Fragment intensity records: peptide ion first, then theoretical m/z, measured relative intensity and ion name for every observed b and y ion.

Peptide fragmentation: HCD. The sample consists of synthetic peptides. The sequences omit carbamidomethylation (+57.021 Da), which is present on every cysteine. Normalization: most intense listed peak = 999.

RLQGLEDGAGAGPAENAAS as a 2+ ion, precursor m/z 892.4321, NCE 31
177.087=37 "y2";248.124=17 "y3";270.192=78 "b2";362.167=38 "y4";398.251=134 "b3";455.272=21 "b4";470.746=23 "b9(2+)";491.210=32 "y5"
499.257=77 "b10(2+)";534.775=70 "b11(2+)";563.286=119 "b12(2+)";568.357=158 "b5";611.812=66 "b13(2+)";647.331=55 "b14(2+)";659.299=114 "y7";697.399=199 "b6"
711.852=72 "b15(2+)";716.321=145 "y8";768.874=81 "b16(2+)";787.358=35 "y9";804.392=723 "b17(2+)";812.426=450 "b7";844.380=56 "y10";869.448=114 "b8"
940.485=521 "b9";997.506=321 "b10";1068.543=999 "b11";1125.565=971 "b12";1293.655=235 "b14";1422.697=260 "b15";1536.740=41 "b16";1607.777=19 "b17"

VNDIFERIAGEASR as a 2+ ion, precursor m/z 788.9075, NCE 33
175.119=264 "y1";214.119=85 "b2";262.151=44 "y2";329.146=372 "b3";333.188=257 "y3";430.241=212 "y8(2+)";442.230=53 "b4";462.231=20 "y4"
519.252=86 "y5";568.296=75 "y10(2+)";590.289=136 "y6";624.838=999 "y11(2+)";682.352=121 "y12(2+)";703.373=144 "y7";739.373=42 "y13(2+)";874.442=92 "b7"
987.526=21 "b8";1058.563=55 "b9";1115.584=29 "b10";1135.585=128 "y10";1244.627=139 "b11";1248.670=36 "y11";1315.664=37 "b12";1402.696=61 "b13"

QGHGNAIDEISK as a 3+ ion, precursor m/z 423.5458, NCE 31
147.113=254 "y1";234.145=555 "y2";247.609=62 "b5(2+)";283.128=51 "b6(2+)";323.146=36 "b3";347.229=168 "y3";380.168=44 "b4";476.271=142 "y4"
494.211=82 "b5";565.248=569 "b6";570.786=39 "y11(2+)";591.298=999 "y5";704.383=115 "y6"

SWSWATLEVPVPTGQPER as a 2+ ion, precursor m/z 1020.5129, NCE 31
175.119=40 "y1";274.119=123 "b2";304.162=3 "y2";361.151=47 "b3";401.214=84 "y3";490.762=3 "y9(2+)";547.230=7 "b4";586.294=27 "y5"
618.267=17 "b5";687.342=11 "y6";719.315=12 "b6";784.395=273 "y7";832.399=10 "b7";883.463=22 "y8";961.441=14 "b8";980.516=999 "y9"
1060.510=6 "b9";1079.584=266 "y10";1157.563=3 "b10";1208.627=251 "y11";1321.711=123 "y12";1422.759=158 "y13";1493.796=83 "y14";1679.875=8 "y15"
1766.907=8 "y16"

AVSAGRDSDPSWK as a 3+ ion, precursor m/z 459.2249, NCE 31
147.113=330 "y1";171.113=395 "b2";258.145=39 "b3";259.142=33 "y4(2+)";333.192=266 "y2";420.224=100 "y3";517.277=999 "y4";524.246=60 "y9(2+)"
559.765=79 "y10(2+)";603.281=700 "y11(2+)";632.304=74 "y5";652.815=43 "y12(2+)";657.331=30 "b7";834.363=14 "y7"

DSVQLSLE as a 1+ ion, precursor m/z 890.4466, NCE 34
148.060=154 "y1";203.066=362 "b2";261.145=427 "y2";302.135=703 "b3";348.177=127 "y3";430.193=999 "b4";461.261=88 "y4";543.277=377 "b5"
589.319=43 "y5";630.309=139 "b6";743.393=17 "b7"

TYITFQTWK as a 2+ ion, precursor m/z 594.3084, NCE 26
147.113=22 "y1";265.118=620 "b2";333.192=52 "y2";378.202=70 "b3";434.240=66 "y3";462.253=49 "y7(2+)";479.250=31 "b4";543.785=14 "y8(2+)"
562.298=44 "y4";626.318=4 "b5";709.367=192 "y5";810.414=696 "y6";855.425=6 "b7";923.499=999 "y7";1086.562=37 "y8"

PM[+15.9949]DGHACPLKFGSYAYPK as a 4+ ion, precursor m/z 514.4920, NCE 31
147.113=751 "y1";244.166=999 "y2";245.095=96 "b2";277.605=427 "b5(2+)";313.124=162 "b6(2+)";360.122=98 "b3";393.139=619 "b7(2+)";407.229=314 "y3"
424.195=112 "b11(3+)";466.729=212 "y8(2+)";477.576=119 "y12(3+)";478.266=270 "y4";498.207=169 "b9(2+)";501.255=223 "y13(3+)";530.777=241 "y9(2+)";550.246=111 "b15(3+)"
554.203=173 "b5";565.949=123 "y15(3+)";587.319=204 "y10(2+)";604.291=448 "y16(3+)";635.845=825 "y11(2+)";653.303=448 "y17(3+)";715.860=284 "y12(2+)";728.361=247 "y6"
751.379=149 "y13(2+)";785.383=529 "y7";824.866=198 "b15(2+)";932.451=399 "y8";995.407=195 "b9"

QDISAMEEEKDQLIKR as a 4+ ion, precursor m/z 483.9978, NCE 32
175.119=324 "y1";208.653=16 "y3(2+)";244.093=138 "b2";265.195=19 "y4(2+)";303.214=250 "y2";329.224=51 "y5(2+)";357.177=69 "b3";386.737=29 "y6(2+)"
386.887=14 "y9(3+)";416.298=314 "y3";429.902=32 "y10(3+)";450.785=214 "y7(2+)";473.582=369 "y11(3+)";515.306=256 "y8(2+)";526.271=214 "y13(3+)";529.382=120 "y4"
579.828=456 "y9(2+)";644.349=999 "y10(2+)";657.441=204 "y5";709.869=751 "y11(2+)";745.388=235 "y12(2+)";772.468=303 "y6";788.904=326 "y13(2+)";845.446=14 "y14(2+)"
900.562=116 "y7";1029.605=60 "y8";1158.648=28 "y9";1287.690=17 "y10"

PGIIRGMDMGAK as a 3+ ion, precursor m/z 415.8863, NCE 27
147.113=152 "y1";155.081=72 "b2";218.150=32 "y2";268.166=17 "b3";269.179=7 "b5(2+)";275.171=39 "y3";406.212=191 "y4";420.723=148 "b8(2+)"
433.205=5 "y8(2+)";486.244=5 "b9(2+)";489.747=87 "y9(2+)";514.754=35 "b10(2+)";521.239=15 "y5";546.289=141 "y10(2+)";550.273=5 "b11(2+)";574.799=999 "y11(2+)"
709.301=20 "y7";725.413=6 "b7";840.440=35 "b8";1028.502=46 "b10"